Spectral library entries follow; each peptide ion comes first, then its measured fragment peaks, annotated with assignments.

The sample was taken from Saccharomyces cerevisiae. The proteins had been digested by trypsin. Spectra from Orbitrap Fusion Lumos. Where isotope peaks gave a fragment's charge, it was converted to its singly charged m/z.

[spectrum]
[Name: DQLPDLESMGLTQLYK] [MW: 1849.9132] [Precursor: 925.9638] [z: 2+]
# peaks
185.129 = 3
201.124 = 3
213.087 = 10
216.098 = 4 (a2)
226.083 = 10 (b2-18)
227.067 = 7 (b2-17)
227.103 = 6
243.134 = 4
244.093 = 57 (b2)
269.125 = 4
297.120 = 13
299.172 = 5
300.156 = 3
308.156 = 4
315.131 = 28
325.188 = 5
326.170 = 10 (internal-LPD)
340.188 = 9
357.178 = 6 (b3)
370.210 = 4
382.210 = 6
383.193 = 6
410.205 = 11
428.216 = 8
436.274 = 6
454.230 = 4 (b4)
455.215 = 6 (internal-PDLE)
481.241 = 5
482.227 = 6
490.201 = 4
499.253 = 10
538.270 = 5
646.348 = 6
652.368 = 6 (y5)
661.367 = 8
676.353 = 14
747.882 = 7 (y13^2)
793.416 = 3
807.394 = 7
808.432 = 6
809.440 = 16
810.443 = 100
822.474 = 13 (y7)
908.444 = 10
938.434 = 6
939.435 = 9
953.515 = 8 (y8)
1040.547 = 18 (y9)
1051.518 = 14
1072.500 = 4
1086.524 = 5
1091.474 = 3
1169.590 = 13 (y10)
1180.560 = 7
1185.587 = 5
1219.569 = 4
1238.584 = 76
1282.671 = 9 (y11)
1348.663 = 4
1351.671 = 31
1397.696 = 6 (y12)
1422.706 = 30
1494.754 = 51 (y13)
1535.788 = 6
Posterior probability: 0.99

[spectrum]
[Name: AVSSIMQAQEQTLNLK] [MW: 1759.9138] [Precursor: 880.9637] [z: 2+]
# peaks
187.144 = 6
201.123 = 15 (internal-SI)
234.145 = 7
240.135 = 6 (b3-18)
246.124 = 10
247.108 = 12
258.108 = 7 (internal-QE)
258.145 = 12 (b3)
260.106 = 11 (internal-MQ)
260.197 = 14 (y2)
264.134 = 12
270.145 = 19 (internal-SSI-18)
288.156 = 15 (internal-SSI)
297.156 = 15
309.156 = 27
310.116 = 7
327.167 = 37 (b4-18)
331.144 = 5 (internal-MQA)
341.147 = 6
341.182 = 11
345.177 = 8 (b4)
357.214 = 9 (y3-17)
359.193 = 7
374.241 = 24 (y3)
396.225 = 6
412.258 = 6
430.267 = 9 (a5)
440.251 = 23 (b5-18)
452.177 = 5
458.262 = 5 (b5)
487.325 = 14 (y4)
588.247 = 5
588.372 = 21 (y5)
642.324 = 8
651.274 = 6
654.305 = 5
699.407 = 6 (y6-17)
716.431 = 16 (y6)
734.820 = 5
810.393 = 5
845.474 = 24 (y7)
909.449 = 6
955.524 = 7 (y8-18)
956.504 = 17 (y8-17)
973.534 = 30 (y8)
1008.286 = 5
1009.522 = 5
1027.545 = 8 (y9-17)
1044.569 = 78 (y9)
1054.453 = 7
1113.537 = 10
1154.615 = 9 (y10-18)
1155.601 = 23 (y10-17)
1157.563 = 5
1172.628 = 40 (y10)
1200.569 = 17
1268.629 = 11
1286.648 = 10 (y11-17)
1303.669 = 100 (y11)
1371.567 = 6
1416.754 = 7 (y12)
1468.634 = 20
1503.782 = 5 (y13)
1590.821 = 9 (y14)
Posterior probability: 0.99

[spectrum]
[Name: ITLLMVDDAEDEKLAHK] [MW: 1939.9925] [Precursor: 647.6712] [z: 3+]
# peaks
187.144 = 46 (a2)
197.128 = 32 (b2-18)
199.181 = 17 (internal-LL-28)
203.121 = 26 (internal-MV-28)
215.139 = 43 (b2)
217.137 = 12 (internal-LM-28)
227.175 = 23 (internal-LL)
231.116 = 12 (internal-MV)
234.145 = 9
245.132 = 17 (internal-LM)
284.172 = 18 (y2)
310.213 = 46 (b3-18)
310.598 = 5
328.223 = 17 (b3)
330.131 = 7 (internal-VDD)
355.210 = 9 (y3)
358.216 = 7 (internal-LLM)
417.837 = 5
459.264 = 6 (internal-TLLM)
468.294 = 10 (y4)
578.288 = 20 (y10^2)
671.649 = 9
724.659 = 5
725.434 = 17 (y6)
742.351 = 7
808.392 = 6
840.459 = 14 (y7)
914.463 = 9 (y16^2)
969.503 = 25 (y8)
1003.349 = 9
1003.459 = 7
1040.538 = 31 (y9)
1124.494 = 11
1155.566 = 21 (y10)
1252.574 = 8 (y11-18)
1270.592 = 100 (y11)
1280.565 = 6
1300.349 = 6
1351.650 = 13 (y12-18)
1369.660 = 89 (y12)
1381.429 = 7
1449.117 = 6
1465.464 = 6
1500.701 = 88 (y13)
1613.787 = 40 (y14)
1726.869 = 42 (y15)
Posterior probability: 0.99